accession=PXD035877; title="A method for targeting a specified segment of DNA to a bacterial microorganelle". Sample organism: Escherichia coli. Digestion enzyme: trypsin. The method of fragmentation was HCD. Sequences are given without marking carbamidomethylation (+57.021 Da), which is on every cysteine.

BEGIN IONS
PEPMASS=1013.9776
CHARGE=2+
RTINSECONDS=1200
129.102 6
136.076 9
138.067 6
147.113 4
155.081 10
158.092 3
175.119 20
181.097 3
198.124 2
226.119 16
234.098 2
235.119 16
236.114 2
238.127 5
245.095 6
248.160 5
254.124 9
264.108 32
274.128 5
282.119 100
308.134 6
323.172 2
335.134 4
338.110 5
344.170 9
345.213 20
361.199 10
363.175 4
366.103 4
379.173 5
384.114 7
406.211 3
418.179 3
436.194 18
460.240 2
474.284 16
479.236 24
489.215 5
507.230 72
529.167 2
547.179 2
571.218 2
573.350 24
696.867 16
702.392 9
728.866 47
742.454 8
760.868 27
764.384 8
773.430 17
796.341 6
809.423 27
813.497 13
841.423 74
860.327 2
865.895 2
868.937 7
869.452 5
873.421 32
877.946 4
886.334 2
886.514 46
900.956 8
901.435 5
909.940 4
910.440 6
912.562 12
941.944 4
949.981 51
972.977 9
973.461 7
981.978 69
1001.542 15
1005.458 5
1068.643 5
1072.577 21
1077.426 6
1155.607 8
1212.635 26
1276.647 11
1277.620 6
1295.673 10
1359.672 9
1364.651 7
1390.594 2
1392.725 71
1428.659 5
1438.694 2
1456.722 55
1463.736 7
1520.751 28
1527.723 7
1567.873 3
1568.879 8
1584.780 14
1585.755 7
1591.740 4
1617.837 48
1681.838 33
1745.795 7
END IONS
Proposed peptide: SGHPGAPM(+15.99)GM(+15.99)ADIAEVLWR, 99%
Mods: oxidation on M8 and oxidation on M10; Elemental formula: C87H135N25O27S2; Precursor mass error: +0.3 ppm; Bonds covered: 14 of 18; Organism: Escherichia coli
Fragment matches: y1-17 at 158.092 | y1 at 175.119 | internal-PGA at 226.119 | a3 at 254.124 | b3-18 at 264.108 | b3 at 282.119 | internal-PGAP at 323.172 | y2-17 at 344.170 | y2 at 361.199 | internal-HPGA at 363.175 | b4 at 379.173 | b5-18 at 418.179 | b5 at 436.194 | y3 at 474.284 | a6 at 479.236 | b6-18 at 489.215 | b6 at 507.230 | b12^2 at 571.218 | y4 at 573.350 | y5 at 702.392 | y13-64^2 at 728.866 | y13^2 at 760.868 | y6 at 773.430 | y16-64^2 at 841.423 | y16^2 at 873.421 | y7 at 886.514 | y17^2 at 941.944 | precursor-64^2 at 981.978 | y8 at 1001.542 | precursor-17^2 at 1005.458 | y9 at 1072.577 | y11-64 at 1212.635 | y12-64 at 1359.672 | y13-64 at 1456.722 | y15-64 at 1584.780 | y16-64 at 1681.838